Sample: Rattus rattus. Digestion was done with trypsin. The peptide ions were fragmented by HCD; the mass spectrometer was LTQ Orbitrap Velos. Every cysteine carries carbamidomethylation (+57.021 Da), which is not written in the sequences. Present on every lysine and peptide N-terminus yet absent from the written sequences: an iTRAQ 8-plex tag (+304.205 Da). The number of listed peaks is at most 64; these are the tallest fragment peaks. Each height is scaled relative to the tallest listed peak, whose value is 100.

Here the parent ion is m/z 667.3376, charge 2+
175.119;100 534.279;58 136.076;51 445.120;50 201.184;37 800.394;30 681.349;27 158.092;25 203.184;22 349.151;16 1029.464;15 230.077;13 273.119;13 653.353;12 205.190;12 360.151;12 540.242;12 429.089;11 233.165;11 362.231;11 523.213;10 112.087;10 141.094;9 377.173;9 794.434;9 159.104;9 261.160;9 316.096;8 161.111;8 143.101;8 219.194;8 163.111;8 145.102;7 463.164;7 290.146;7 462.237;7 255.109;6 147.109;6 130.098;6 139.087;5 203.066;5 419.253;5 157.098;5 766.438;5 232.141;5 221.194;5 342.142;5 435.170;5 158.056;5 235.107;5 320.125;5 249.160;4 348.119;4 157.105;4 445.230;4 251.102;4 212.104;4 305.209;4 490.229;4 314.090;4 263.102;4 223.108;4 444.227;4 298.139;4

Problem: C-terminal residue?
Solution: Arginine (R).

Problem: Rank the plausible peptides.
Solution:
#1 GGDFLYSDR, 99%

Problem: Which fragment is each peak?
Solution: 112.087 is R-17 immonium, 136.076 is Y immonium, 157.105 is y1-18, 158.092 is y1-17, 175.119 is y1, 203.066 is int. SD, 223.108 is int. YS-28, 233.165 is int. FL-28, 235.107 is int. DF-28, 251.102 is int. YS, 261.160 is int. FL, 263.102 is int. DF, 273.119 is y2-17, 290.146 is y2, 305.209 is tag ion, 320.125 is int. GDF, 360.151 is y3-17, 362.231 is b1, 377.173 is y3, 419.253 is b2, 523.213 is y4-17, 534.279 is b3, 540.242 is y4, 653.353 is a4, 681.349 is b4, 766.438 is a5, 794.434 is b5, 800.394 is y6

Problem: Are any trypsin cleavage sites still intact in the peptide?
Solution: None present.

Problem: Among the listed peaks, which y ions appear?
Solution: y1, y2, y3, y4 and y6.

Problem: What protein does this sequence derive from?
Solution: Copper homeostasis protein cutC homolog (Cutc, A6JHD8, Rattus norvegicus), residues 85 to 93.

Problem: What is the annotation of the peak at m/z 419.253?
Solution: That's b2 at m/z 419.253, in other words the first 2 residues (GG), charge 1+.